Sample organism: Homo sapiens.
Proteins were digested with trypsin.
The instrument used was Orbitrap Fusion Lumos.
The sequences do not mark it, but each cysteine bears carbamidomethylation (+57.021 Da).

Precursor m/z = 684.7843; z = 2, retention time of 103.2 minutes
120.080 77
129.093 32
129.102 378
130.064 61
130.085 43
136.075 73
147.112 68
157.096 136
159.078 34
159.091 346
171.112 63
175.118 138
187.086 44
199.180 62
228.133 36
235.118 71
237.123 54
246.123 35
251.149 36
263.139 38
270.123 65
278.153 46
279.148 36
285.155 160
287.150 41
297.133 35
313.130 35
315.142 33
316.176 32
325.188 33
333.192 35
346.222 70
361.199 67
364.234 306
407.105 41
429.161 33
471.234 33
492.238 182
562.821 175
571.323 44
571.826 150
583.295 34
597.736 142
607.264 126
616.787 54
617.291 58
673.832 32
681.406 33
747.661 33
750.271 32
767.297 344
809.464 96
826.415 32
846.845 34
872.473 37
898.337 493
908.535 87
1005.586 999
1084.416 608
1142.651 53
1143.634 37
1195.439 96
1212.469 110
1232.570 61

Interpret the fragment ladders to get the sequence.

The 2+ precursor ion, m/z 684.7843, has neutral mass 1367.554 Da.

In the y series, reading runs from the C-terminus and begins at water plus a proton (19.018):
y1 175.118: +156.100 = R
y2 361.199: +186.081 = W
y3 492.238: +131.039 = M
y4 607.264: +115.026 = D
y5 767.297: +160.033 = C(+57.02)
y6 898.337: +131.040 = M
y7 1084.416: +186.079 = W
y8 1212.469: +128.053 = Q
Taking the last y ion from MH+ leaves 156.09 = a mass that would fit R, or G + V

Reading from the N-terminal end, the b series starts at a proton (1.007):
b? 157.096: +156.089 = a mass that would fit R, or G + V
b? 285.155: +128.059 = Q
b? 471.234: +186.079 = W

The steps fix [gap 156.089]QWMCDMWR, where a mass stands for residues that they leave open.

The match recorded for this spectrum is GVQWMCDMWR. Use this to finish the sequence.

Gap 156.089 -> GV (156.090)
Its calculated mass is 1367.557 Da, and the precursor gives 1367.554.

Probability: 99%
Matched peaks: 129.102 a2; 157.096 b2; 159.091 imm W; 175.118 y1; 228.133 int(VQ); 285.155 b3; 287.150 int(QW-CO); 315.142 int(QW); 361.199 y2; 407.105 int(MCD); 471.234 b4; 492.238 y3; 597.736 y8-H2O 2+; 607.264 y4; 750.271 y5-NH3; 767.297 y5; 898.337 y6; 1084.416 y7; 1195.439 y8-NH3; 1212.469 y8